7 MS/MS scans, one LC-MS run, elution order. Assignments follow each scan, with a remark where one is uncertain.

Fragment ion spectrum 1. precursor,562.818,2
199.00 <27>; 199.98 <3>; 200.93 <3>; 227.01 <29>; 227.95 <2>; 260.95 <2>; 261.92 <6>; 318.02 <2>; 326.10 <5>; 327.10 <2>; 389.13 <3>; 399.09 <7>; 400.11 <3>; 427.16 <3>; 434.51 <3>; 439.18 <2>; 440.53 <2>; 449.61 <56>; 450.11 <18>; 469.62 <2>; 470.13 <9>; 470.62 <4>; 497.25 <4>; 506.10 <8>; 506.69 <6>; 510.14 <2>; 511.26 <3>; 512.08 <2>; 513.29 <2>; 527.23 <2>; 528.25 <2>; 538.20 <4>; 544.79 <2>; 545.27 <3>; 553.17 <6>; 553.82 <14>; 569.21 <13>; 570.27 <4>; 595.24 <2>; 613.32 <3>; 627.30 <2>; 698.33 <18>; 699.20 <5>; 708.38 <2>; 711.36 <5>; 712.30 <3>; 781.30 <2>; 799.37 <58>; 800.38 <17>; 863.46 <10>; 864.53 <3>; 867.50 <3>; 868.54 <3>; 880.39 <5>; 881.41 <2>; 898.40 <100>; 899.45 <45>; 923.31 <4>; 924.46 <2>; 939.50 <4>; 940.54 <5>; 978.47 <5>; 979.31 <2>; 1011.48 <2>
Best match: LIVTEGIHDK (prob. 0.99)
Matched peaks:
* 261.92 = y2
* 399.09 = y3
* 569.21 = y5
* 698.33 = y6
* 799.37 = y7
* 898.40 = y8
* 449.61 = y8^2
* 1011.48 = y9
* 506.10 = y9^2
* 227.01 = b2
* 326.10 = b3
* 427.16 = b4
* 613.32 = b6
* 863.46 = b8
* 978.47 = b9
* 781.30 = y7-18
* 880.39 = y8-18
* 538.20 = b5-18
* 595.24 = b6-18
* 708.38 = b7-18
* 199.00 = a2
* 528.25 = a5
* 553.82 = precursor-18^2
* 570.27 = y5 iso1
* 699.20 = y6 iso1
* 800.38 = y7 iso1
* 864.53 = b8 iso1
* 899.45 = y8 iso1
* 979.31 = b9 iso1

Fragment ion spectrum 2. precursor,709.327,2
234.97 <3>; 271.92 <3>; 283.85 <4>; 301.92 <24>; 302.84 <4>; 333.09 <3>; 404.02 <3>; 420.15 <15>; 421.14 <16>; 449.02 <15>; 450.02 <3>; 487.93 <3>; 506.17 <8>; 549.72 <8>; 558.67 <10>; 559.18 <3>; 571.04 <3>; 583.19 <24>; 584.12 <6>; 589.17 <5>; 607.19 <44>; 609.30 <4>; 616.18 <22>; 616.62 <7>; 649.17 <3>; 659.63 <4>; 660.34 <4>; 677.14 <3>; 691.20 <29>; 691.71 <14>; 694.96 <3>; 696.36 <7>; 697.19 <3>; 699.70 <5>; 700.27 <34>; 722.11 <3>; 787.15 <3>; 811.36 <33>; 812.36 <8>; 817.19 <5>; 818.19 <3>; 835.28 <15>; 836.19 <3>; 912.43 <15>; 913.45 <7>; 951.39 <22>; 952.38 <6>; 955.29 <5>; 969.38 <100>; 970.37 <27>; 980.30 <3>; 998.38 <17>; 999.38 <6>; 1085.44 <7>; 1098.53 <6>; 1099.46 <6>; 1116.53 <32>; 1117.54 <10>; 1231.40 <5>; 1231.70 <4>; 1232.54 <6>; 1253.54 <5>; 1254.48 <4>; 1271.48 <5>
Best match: DADFGTDIYSSVK (prob. 0.99)
Matched peaks:
* 333.09 = y3
* 420.15 = y4
* 583.19 = y5
* 696.36 = y6
* 811.36 = y7
* 912.43 = y8
* 969.38 = y9
* 1116.53 = y10
* 558.67 = y10^2
* 616.18 = y11^2
* 301.92 = b3
* 449.02 = b4
* 506.17 = b5
* 607.19 = b6
* 722.11 = b7
* 835.28 = b8
* 998.38 = b9
* 1085.44 = b10
* 1271.48 = b12
* 951.39 = y9-18
* 1098.53 = y10-18
* 549.72 = y10-18^2
* 589.17 = b6-18
* 817.19 = b8-18
* 980.30 = b9-18
* 1253.54 = b12-18
* 421.14 = a4
* 700.27 = precursor-18^2
* 450.02 = b4 iso1
* 584.12 = y5 iso1
* 697.19 = y6 iso1
* 812.36 = y7 iso1
* 836.19 = b8 iso1
* 913.45 = y8 iso1
* 970.37 = y9 iso1
* 999.38 = b9 iso1
* 1117.54 = y10 iso1
* 1254.48 = b12-18 iso1

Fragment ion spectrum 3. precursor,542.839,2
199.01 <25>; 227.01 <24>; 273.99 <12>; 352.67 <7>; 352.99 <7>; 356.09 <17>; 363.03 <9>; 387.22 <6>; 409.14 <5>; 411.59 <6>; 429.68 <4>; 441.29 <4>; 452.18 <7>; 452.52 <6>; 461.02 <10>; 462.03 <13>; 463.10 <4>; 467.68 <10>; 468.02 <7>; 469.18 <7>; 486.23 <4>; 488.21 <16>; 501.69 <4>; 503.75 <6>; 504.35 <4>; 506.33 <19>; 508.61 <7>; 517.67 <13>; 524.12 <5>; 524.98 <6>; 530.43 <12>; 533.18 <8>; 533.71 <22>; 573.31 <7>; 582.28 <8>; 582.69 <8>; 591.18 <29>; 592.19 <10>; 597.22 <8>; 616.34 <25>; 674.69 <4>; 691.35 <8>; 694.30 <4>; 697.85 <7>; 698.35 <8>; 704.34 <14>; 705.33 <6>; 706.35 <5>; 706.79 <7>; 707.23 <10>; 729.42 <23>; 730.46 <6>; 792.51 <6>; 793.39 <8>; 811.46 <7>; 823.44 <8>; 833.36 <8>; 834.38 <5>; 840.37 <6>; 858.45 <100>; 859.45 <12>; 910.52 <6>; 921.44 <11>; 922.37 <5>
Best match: LLEIQTLVR (prob. 0.50); alternatively LIEIQTLVR (prob. 0.50)
Matched peaks (best match):
* 273.99 = y2
* 387.22 = y3
* 488.21 = y4
* 616.34 = y5
* 729.42 = y6
* 858.45 = y7
* 227.01 = b2
* 356.09 = b3
* 469.18 = b4
* 597.22 = b5
* 698.35 = b6
* 811.46 = b7
* 910.52 = b8
* 840.37 = y7-18
* 793.39 = b7-18
* 199.01 = a2
* 533.71 = precursor-18^2
* 730.46 = y6 iso1
* 859.45 = y7 iso1

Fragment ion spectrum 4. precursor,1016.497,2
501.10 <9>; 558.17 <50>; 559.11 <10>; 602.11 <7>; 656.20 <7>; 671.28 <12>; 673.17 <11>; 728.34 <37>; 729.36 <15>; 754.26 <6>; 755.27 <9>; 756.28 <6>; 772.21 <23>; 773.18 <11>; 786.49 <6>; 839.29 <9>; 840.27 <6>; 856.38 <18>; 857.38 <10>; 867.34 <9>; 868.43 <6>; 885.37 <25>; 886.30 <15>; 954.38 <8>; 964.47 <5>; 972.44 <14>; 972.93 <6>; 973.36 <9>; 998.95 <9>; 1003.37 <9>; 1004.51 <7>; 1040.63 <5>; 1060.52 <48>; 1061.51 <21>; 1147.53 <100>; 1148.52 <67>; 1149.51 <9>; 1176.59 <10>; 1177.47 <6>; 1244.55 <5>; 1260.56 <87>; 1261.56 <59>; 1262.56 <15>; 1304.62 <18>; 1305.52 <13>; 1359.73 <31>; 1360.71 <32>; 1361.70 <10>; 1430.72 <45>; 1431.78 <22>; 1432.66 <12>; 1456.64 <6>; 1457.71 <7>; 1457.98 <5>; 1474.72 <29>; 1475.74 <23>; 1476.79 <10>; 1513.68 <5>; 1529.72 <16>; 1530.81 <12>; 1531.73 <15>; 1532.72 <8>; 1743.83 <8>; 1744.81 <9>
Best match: MGEGQVAVISGFQGLGPDNR (prob. 0.99)
Matched peaks:
* 501.10 = y4
* 558.17 = y5
* 671.28 = y6
* 728.34 = y7
* 856.38 = y8
* 1003.37 = y9
* 1060.52 = y10
* 1147.53 = y11
* 1260.56 = y12
* 1359.73 = y13
* 1430.72 = y14
* 1529.72 = y15
* 602.11 = b6
* 673.17 = b7
* 772.21 = b8
* 885.37 = b9
* 972.44 = b10
* 1176.59 = b12
* 1304.62 = b13
* 1474.72 = b15
* 1531.73 = b16
* 1743.83 = b18
* 839.29 = y8-17
* 656.20 = b7-17
* 754.26 = b8-18
* 755.27 = b8-17
* 867.34 = b9-18
* 954.38 = b10-18
* 1456.64 = b15-18
* 1457.71 = b15-17
* 1513.68 = b16-18
* 559.11 = y5 iso1
* 729.36 = y7 iso1
* 773.18 = b8 iso1
* 840.27 = y8-17 iso1
* 886.30 = b9 iso1
* 1004.51 = y9 iso1
* 1061.51 = y10 iso1
* 1148.52 = y11 iso1
* 1177.47 = b12 iso1
* 1261.56 = y12 iso1
* 1305.52 = b13 iso1
* 1360.71 = y13 iso1
* 1431.78 = y14 iso1
* 1475.74 = b15 iso1
* 1530.81 = y15 iso1
* 1532.72 = b16 iso1
* 1744.81 = b18 iso1

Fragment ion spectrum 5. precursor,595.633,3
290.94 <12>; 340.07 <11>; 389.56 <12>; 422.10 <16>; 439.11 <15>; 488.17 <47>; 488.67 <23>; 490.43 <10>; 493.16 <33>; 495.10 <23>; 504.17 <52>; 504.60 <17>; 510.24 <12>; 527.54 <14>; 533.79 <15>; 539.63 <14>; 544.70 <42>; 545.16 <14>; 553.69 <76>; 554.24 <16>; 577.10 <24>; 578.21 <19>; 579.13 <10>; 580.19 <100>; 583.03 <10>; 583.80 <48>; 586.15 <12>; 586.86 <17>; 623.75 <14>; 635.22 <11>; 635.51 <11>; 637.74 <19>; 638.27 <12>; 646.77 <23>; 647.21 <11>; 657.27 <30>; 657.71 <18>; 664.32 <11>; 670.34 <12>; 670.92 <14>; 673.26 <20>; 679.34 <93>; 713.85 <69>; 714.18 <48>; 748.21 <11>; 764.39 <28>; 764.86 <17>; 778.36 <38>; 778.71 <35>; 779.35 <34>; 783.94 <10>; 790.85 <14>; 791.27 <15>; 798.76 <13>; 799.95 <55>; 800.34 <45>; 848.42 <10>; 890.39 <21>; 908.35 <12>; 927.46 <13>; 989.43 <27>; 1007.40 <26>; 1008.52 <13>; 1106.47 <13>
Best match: EVDAGHEVAVVVSAMSGK (prob. 0.99)
Matched peaks:
* 422.10 = y4
* 493.16 = y5
* 580.19 = y6
* 679.34 = y7
* 340.07 = y7^2
* 778.36 = y8
* 439.11 = y9^2
* 657.27 = y13^2
* 778.71 = y16^2
* 908.35 = b9
* 1007.40 = b10
* 504.17 = b10^2
* 1106.47 = b11
* 553.69 = b11^2
* 646.77 = b13^2
* 791.27 = b16^2
* 890.39 = b9-18
* 989.43 = b10-18
* 544.70 = b11-18^2
* 637.74 = b13-18^2
* 673.26 = b14-18^2
* 1008.52 = b10 iso1

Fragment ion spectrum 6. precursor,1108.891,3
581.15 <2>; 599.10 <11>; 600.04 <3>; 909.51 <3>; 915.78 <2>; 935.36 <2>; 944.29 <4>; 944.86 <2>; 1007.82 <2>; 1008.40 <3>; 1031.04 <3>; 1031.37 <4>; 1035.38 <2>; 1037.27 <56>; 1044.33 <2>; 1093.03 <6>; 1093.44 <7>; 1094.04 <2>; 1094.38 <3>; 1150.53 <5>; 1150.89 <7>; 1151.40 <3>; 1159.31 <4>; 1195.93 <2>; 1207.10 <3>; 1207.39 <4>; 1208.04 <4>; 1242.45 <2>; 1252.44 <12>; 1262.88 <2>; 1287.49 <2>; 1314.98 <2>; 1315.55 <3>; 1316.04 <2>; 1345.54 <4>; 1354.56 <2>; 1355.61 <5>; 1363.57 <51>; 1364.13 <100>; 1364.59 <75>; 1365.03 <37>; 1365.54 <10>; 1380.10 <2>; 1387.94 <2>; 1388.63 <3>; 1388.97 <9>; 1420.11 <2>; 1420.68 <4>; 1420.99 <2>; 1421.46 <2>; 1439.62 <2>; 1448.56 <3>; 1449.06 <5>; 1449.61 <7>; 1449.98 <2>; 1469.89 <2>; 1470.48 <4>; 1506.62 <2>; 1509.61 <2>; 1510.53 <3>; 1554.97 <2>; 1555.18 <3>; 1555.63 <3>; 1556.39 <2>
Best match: TDPDGLPSEIDGLQGRPEADNLVAIYAALADK (prob. 0.90)
Matched peaks:
* 915.78 = y17^2
* 944.29 = y18^2
* 1093.03 = y21^2
* 1150.89 = y22^2
* 1207.39 = y23^2
* 1364.13 = y26^2
* 1037.27 = y30^3
* 599.10 = b6
* 600.04 = b6 iso1

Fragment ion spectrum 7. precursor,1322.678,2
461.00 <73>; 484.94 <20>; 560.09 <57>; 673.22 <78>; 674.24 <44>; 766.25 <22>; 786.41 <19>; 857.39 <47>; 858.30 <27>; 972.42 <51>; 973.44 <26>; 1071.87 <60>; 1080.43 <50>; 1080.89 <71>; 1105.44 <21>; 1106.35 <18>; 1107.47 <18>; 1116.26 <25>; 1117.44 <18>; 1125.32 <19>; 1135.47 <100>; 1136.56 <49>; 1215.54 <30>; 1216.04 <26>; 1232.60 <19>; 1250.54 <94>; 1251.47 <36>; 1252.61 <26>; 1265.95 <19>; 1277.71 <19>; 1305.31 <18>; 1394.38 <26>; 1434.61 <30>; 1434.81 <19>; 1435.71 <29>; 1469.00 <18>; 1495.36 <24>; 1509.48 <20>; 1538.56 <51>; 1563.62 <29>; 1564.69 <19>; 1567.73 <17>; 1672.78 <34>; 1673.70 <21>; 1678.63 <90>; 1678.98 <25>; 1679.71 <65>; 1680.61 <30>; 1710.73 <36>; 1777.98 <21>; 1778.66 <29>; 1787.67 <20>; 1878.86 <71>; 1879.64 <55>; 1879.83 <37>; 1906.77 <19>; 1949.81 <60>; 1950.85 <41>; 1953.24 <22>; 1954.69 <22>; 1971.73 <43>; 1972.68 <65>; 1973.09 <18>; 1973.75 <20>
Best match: VDQAAPIATVDELADYDAIIVGAGTR (prob. 0.99)
Matched peaks:
* 461.00 = y5
* 560.09 = y6
* 673.22 = y7
* 786.41 = y8
* 857.39 = y9
* 972.42 = y10
* 1135.47 = y11
* 1250.54 = y12
* 1434.61 = y14
* 1563.62 = y15
* 1678.63 = y16
* 1878.86 = y18
* 1949.81 = y19
* 1080.89 = y21^2
* 1116.26 = y22^2
* 1215.54 = y24^2
* 766.25 = b8
* 1509.48 = b15
* 1672.78 = b16
* 1787.67 = b17
* 1971.73 = b19
* 1954.69 = b19-17
* 674.24 = y7 iso1
* 858.30 = y9 iso1
* 973.44 = y10 iso1
* 1136.56 = y11 iso1
* 1251.47 = y12 iso1
* 1564.69 = y15 iso1
* 1673.70 = b16 iso1
* 1950.85 = y19 iso1

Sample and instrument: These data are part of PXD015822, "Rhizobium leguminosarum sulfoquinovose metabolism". The sample was sourced from Rhizobium cf. leguminosarum. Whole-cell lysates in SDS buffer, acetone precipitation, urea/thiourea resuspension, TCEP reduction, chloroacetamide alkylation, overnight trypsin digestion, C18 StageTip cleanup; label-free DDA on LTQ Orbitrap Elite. The digesting enzyme was trypsin. Acquired on LTQ Orbitrap Elite with CID. MS2 resolution: low (0.5 m/z tolerance).